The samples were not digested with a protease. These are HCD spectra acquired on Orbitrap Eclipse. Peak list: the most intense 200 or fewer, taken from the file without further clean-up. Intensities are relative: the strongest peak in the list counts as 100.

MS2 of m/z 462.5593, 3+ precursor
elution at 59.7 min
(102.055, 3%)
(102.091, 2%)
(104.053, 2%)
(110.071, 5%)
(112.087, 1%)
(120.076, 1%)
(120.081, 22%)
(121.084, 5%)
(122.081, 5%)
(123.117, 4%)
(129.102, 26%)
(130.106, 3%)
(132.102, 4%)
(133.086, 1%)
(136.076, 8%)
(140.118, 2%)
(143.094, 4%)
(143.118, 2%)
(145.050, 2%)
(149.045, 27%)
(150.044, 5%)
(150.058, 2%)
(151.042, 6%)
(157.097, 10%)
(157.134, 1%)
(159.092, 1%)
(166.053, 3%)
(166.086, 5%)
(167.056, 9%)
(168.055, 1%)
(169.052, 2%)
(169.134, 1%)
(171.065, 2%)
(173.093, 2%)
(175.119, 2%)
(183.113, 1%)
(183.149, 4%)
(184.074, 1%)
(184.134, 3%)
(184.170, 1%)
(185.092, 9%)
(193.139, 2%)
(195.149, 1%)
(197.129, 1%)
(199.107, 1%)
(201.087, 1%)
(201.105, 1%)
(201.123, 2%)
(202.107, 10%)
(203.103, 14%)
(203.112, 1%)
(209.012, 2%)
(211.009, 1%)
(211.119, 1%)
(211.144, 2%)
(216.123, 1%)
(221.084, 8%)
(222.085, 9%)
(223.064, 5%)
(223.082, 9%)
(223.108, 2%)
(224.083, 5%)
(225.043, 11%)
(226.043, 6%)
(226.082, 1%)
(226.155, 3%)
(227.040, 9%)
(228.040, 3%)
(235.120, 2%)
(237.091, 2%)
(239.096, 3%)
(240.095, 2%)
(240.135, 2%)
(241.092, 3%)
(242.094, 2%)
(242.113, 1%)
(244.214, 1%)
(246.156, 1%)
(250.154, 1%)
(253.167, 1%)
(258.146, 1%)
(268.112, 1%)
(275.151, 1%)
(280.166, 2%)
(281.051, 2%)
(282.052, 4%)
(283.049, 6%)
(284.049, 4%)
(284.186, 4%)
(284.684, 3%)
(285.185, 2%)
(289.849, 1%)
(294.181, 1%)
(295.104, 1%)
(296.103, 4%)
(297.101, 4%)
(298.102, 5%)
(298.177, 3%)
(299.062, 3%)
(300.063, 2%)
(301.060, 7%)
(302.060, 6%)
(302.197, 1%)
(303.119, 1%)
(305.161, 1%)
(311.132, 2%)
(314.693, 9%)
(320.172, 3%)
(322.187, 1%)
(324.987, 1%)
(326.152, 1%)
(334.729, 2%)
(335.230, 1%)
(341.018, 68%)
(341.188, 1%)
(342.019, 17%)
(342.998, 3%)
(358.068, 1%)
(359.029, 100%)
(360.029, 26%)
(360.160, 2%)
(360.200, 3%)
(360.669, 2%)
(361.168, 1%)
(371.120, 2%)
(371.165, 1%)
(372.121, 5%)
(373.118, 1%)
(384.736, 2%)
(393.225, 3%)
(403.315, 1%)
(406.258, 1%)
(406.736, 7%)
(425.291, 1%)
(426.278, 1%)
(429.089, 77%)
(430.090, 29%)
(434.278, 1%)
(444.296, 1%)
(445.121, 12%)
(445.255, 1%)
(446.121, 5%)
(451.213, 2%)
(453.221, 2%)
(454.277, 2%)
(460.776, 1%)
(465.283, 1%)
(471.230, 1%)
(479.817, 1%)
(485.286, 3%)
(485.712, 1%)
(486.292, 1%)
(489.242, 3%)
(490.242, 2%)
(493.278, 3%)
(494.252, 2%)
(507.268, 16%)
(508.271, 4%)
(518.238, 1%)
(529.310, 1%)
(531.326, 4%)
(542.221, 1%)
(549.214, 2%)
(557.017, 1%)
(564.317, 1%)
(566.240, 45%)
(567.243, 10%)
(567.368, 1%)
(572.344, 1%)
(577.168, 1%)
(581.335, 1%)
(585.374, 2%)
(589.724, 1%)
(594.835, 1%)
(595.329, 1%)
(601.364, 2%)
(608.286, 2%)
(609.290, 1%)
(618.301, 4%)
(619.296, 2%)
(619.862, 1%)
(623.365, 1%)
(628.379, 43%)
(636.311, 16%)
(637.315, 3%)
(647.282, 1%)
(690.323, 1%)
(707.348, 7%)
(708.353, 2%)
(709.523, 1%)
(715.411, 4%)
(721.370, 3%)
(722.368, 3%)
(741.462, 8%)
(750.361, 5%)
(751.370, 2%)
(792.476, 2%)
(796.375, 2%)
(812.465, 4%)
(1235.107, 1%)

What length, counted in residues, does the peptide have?
Number of residues: 11.

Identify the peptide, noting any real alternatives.
RYMDLAENARF
Confidence: 0.99
Could also be: nothing close

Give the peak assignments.
- y_1, 166.086
- y_2, 322.187
- y_3, 393.225
- y_4, 507.268
- y_5, 636.311
- y_6, 707.348
- b_2, 320.172
- b_3, 451.213
- b_4, 566.240
- b_6, 750.361
- y_2-NH3, 305.161
- y_5-H2O, 618.301
- y_6-NH3, 690.323
- b_4-NH3, 549.214
- a_6, 722.368
- immonium E, 102.055
- immonium M, 104.053
- immonium R-NH3, 112.087
- immonium F, 120.081
- immonium Y, 136.076
- immonium F 13C, 121.084
- y_4 13C, 508.271
- b_4 13C, 567.243
- y_5 13C, 637.315
- y_6 13C, 708.353
- b_6 13C, 751.370

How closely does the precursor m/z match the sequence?
The calculated value is m/z 462.5592, and the resulting error is +0.2 ppm.

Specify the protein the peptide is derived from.
Cytospin-A (SPECC1L, Q69YQ0), residues 494 to 504.

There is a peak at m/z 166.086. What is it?
The peak at m/z 166.086 comes from y_1, that is, the last residue (F), charge 1+.

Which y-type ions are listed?
y1, y2, y3, y4, y5 and y6.